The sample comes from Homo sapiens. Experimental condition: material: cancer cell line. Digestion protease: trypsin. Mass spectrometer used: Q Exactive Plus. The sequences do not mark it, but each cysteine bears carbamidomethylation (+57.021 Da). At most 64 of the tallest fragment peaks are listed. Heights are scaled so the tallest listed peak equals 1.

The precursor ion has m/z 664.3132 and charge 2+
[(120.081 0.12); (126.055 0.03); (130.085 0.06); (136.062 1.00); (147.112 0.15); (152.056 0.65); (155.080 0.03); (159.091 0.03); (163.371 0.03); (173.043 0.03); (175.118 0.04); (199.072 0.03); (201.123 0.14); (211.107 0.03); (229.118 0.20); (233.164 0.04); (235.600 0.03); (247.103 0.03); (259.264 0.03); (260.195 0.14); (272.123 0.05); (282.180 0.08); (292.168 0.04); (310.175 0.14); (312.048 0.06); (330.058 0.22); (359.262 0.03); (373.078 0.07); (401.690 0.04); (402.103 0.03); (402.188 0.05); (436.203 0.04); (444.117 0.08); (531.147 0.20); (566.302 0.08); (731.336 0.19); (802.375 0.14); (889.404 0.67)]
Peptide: [Gln->pyro-Glu]-QVVESAY[Phospho]EVIK [99%]
Mods: cyclisation to pyroglutamate on the N-terminus and phosphorylation on Y7 | Mass error: +0.8 ppm | Share of listed intensity explained: 41% | Bonds covered: 8 of 10 | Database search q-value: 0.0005 | Stretches of unproven order: Q1-V2, Y7-E8
Labelled peaks: [(130.085, "y1-NH3"), (147.112, "y1"), (211.107, "b2"), (260.195, "y2"), (282.180, "a3"), (292.168, "b3-H2O"), (310.175, "b3"), (359.262, "y3"), (401.690, "y6 2+"), (402.103, "internal SAY[Phospho]"), (436.203, "y7-H2O 2+"), (444.117, "internal AY[Phospho]E"), (531.147, "internal ESAY[Phospho]"), (731.336, "y5"), (802.375, "y6"), (889.404, "y7")]